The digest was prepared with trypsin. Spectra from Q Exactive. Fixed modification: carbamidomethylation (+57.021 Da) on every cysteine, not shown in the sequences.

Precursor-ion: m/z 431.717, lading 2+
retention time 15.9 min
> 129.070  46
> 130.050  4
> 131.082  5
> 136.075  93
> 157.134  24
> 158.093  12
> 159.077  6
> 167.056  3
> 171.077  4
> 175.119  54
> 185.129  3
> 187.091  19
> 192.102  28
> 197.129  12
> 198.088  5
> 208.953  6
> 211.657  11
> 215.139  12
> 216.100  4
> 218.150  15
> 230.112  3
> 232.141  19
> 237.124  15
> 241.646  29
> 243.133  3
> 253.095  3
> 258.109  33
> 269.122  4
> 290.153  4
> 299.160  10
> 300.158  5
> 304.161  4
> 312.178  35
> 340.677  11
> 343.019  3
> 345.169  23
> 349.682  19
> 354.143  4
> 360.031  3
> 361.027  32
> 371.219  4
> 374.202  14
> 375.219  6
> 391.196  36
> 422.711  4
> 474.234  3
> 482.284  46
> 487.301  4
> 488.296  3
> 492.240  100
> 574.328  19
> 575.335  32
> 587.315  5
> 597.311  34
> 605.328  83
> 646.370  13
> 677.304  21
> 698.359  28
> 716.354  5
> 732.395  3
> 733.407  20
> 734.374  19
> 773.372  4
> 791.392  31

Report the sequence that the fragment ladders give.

The neutral mass is 861.419 Da for the 2+ precursor at m/z 431.717.

y series, C-terminal residue first, counted from water plus a proton (19.018):
y1 175.119: +156.101 = R
y2 304.161: +129.042 = E
y3 391.196: +87.035 = S
y4 492.240: +101.044 = T
y5 605.328: +113.088 = L/I
y6 734.374: +129.046 = E
y7 791.392: +57.018 = G
The whole peptide (MH+) lies 71.03 above the last y ion, matching A

For the matched peptide, AGELTSER, the calculated mass is 861.419 Da. Note that the steps do not separate L from I.

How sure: 0.99
Identified fragments: 158.093 (y1-NH3), 175.119 (y1), 230.112 (a3), 258.109 (b3), 300.158 (int(GEL)), 304.161 (y2), 391.196 (y3), 422.711 (precursor-H2O^2), 474.234 (y4-H2O), 492.240 (y4), 587.315 (y5-H2O), 605.328 (y5), 716.354 (y6-H2O), 734.374 (y6), 791.392 (y7)